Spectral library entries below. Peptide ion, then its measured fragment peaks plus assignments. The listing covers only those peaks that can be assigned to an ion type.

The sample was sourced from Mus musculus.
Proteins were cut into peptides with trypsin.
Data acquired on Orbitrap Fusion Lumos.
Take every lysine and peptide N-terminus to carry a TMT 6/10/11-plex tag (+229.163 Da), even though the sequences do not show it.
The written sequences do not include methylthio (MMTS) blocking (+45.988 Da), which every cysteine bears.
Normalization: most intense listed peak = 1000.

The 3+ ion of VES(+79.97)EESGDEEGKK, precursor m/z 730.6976
230.170   306 <intact tag> / 301.244   68 <a1> / 329.239   75 <b1> /
376.275   94 <y1> / 395.781   98 <y3++> / 458.281   98 <b2> /
460.302   47 <y4++> / 515.818   40 <y5-H2O++> / 524.823   190 <y5++> /
527.302   51 <b3-H3PO4> / 610.847   30 <y7++> / 611.349   33 <y7++ iso1> /
654.363   60 <y8++> / 656.345   34 <b4-H3PO4> / 698.038   1000 <precursor-H3PO4+++> /
724.695   44 <precursor-H2O+++> / 725.028   73 <precursor-NH3+++> / 783.407   36 <y10++> /
783.907   46 <y10++ iso1> / 817.916   51 <y11-H3PO4++> / 882.438   48 <y12-H3PO4++> /
882.939   96 <y12-H3PO4++ iso1> / 1044.467   92 <b8-H3PO4>
Confidence: 99%

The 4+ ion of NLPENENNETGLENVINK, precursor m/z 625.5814
102.055   80 <imm. E> / 143.118   31 <int GL-CO> / 171.112   24 <int GL> /
226.082   95 <int EN-H2O> / 227.102   28 <int PE> / 228.134   25 <int IN> /
230.170   246 <intact tag> / 243.134   40 <int LE> / 244.092   101 <int EN> /
300.155   27 <int GLE> / 341.145   40 <int PEN> / 344.213   172 <b1> /
357.177   36 <int LEN> / 358.135   27 <int NEN> / 376.275   342 <y1> /
429.302   77 <a2> / 457.296   612 <b2> / 490.318   1000 <y2> /
554.349   24 <b3> / 586.375   32 <y3-NH3> / 603.402   621 <y3> /
655.397   41 <a4> / 683.392   281 <b4> / 702.470   52 <y4> /
797.434   146 <b5> / 816.513   55 <y5> / 898.480   26 <a6> /
926.476   131 <b6> / 945.554   50 <y6> / 1040.518   83 <b7> /
1137.538   29 <b8-NH3> / 1154.561   40 <b8> / 1266.576   24 <b9-NH3> /
1267.578   26 <b9-NH3 iso1> / 1283.604   43 <b9> / 1424.644   24 <b11-NH3> /
1441.665   26 <b11>
Confidence: 99%

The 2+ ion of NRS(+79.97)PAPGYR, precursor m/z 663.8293
112.087   15 <imm. R-NH3> / 175.119   40 <y1> / 230.170   16 <intact tag> /
344.213   14 <b1> / 475.229   32 <y4-NH3> / 492.256   79 <y4> /
500.314   28 <b2> / 569.335   110 <b3-H3PO4> / 614.841   1000 <precursor-H3PO4++> /
654.824   18 <precursor-H2O++> / 655.316   45 <precursor-NH3++> / 660.346   164 <y6> /
729.367   36 <y7-H3PO4> / 737.425   10 <b5-H3PO4> / 807.407   12 <a5> /
835.401   17 <b5>
Confidence: 99%